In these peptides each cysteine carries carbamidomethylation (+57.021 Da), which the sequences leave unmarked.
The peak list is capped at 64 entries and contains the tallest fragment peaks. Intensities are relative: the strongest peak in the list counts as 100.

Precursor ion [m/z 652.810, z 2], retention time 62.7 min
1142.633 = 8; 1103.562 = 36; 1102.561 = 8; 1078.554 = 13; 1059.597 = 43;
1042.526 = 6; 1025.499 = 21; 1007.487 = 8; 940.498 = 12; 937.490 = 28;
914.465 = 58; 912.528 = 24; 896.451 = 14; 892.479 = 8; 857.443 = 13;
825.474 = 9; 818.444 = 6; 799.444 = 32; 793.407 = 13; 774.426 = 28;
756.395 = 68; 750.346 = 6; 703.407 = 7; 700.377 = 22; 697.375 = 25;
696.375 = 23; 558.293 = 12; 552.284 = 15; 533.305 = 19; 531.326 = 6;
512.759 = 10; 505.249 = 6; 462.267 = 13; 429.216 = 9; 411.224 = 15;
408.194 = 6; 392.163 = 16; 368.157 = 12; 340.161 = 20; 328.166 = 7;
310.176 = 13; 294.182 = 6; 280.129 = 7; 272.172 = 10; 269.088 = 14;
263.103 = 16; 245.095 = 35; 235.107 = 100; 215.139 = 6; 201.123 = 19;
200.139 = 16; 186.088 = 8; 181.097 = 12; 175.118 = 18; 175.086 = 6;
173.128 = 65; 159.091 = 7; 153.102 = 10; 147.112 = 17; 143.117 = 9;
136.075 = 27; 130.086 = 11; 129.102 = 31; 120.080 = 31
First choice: DFQGTPTFTYK (prob. 99%)
PTMs: none; Explained intensity: 41%; Cleavages seen: 8 of 10; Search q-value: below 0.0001; Protein match: Syntaxin-binding protein 2 (STXBP2, Q15833); Neutral mass: 1303.605 Da
Fragment matches:
mz,ion
235.107,a(2)+
756.395,y(6)+
914.465,y(8)+
245.095,b(2)-H2O+
129.102,y(1)-H2O+
120.080,immonium F
136.075,immonium Y
1025.499,y(9)-NH3+
147.112,y(1)+
263.103,b(2)+
411.224,y(3)+
896.451,y(8)-H2O+
310.176,y(2)+
857.443,y(7)+
558.293,y(4)+
130.086,y(1)-NH3+
512.759,y(9)-H2O++
1042.526,y(9)+
Another precursor seems to contribute: PM[+15.9949]FIVNTNVPR, 2+, precursor 652.34. Ions: y(1)+ 175.118, y(2)+ 272.172, b(3)+ 392.163, b(4)+ 505.249, y(6)+ 700.377, y(7)+ 799.444, y(8)+ 912.528, y(9)+ 1059.597

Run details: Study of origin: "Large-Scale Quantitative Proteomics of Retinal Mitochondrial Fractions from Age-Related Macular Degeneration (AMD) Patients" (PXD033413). The sample comes from Homo sapiens. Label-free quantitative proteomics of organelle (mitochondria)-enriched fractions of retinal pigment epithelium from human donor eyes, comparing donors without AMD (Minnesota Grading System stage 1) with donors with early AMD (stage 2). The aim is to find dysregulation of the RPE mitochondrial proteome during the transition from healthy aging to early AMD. Experimental condition: material: retinal pigment epithelium, organelle-enriched fraction; clinical group: early AMD (Minnesota Grading System stage 2). Cleavage enzyme: trypsin. The experiment used Orbitrap Fusion Lumos as its mass spectrometer.